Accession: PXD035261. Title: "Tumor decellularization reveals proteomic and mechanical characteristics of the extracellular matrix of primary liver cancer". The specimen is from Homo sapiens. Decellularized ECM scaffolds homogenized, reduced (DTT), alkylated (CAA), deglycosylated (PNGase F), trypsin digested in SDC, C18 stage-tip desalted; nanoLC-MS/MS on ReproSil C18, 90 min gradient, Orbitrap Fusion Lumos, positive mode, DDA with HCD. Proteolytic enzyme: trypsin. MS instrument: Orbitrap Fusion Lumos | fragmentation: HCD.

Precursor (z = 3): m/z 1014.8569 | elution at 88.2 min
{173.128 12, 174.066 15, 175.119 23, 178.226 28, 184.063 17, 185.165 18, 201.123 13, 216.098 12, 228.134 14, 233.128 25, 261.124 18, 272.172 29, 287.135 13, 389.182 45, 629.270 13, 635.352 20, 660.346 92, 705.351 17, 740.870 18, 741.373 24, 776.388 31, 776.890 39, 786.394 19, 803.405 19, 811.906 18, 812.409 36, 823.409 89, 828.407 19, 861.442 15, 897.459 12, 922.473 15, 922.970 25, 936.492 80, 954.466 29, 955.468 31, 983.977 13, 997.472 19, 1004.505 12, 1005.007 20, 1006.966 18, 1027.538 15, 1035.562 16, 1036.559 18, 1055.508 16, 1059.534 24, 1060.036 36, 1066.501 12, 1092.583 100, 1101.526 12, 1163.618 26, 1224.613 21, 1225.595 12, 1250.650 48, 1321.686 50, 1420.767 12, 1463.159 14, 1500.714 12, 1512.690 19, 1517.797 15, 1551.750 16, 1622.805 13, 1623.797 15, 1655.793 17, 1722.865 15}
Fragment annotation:
175.119,y1
272.172,y2
660.346,y5
823.409,y6
936.492,y7
1035.562,y8
1092.583,y9
1163.618,y10
1250.650,y11
1321.686,y12
1420.767,y13
786.394,b6
1224.613,b12
705.351,b15 2+
740.870,b16 2+
776.388,b17 2+
1622.805,b18
811.906,b18 2+
861.442,b19 2+
1004.505,b23 2+
216.098,int. SAG
228.134,int. VGA
233.128,int. YP-CO
261.124,int. YP
287.135,int. ASAG
389.182,int. PYQ
741.373,b16 2+ isotope
776.890,b17 2+ isotope
1005.007,b23 2+ isotope
1036.559,y8 isotope
1623.797,b18 isotope
Likeliest peptide: GFVYYRPAGGGVGAGAAAVASAGVIYPYQPR 99%
Chemical formula: C141H208N38O38 | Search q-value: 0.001 | Protein's organism: Homo sapiens | Order taken from the database: G1-R6, P7-V12, G13-G15, P27-Q29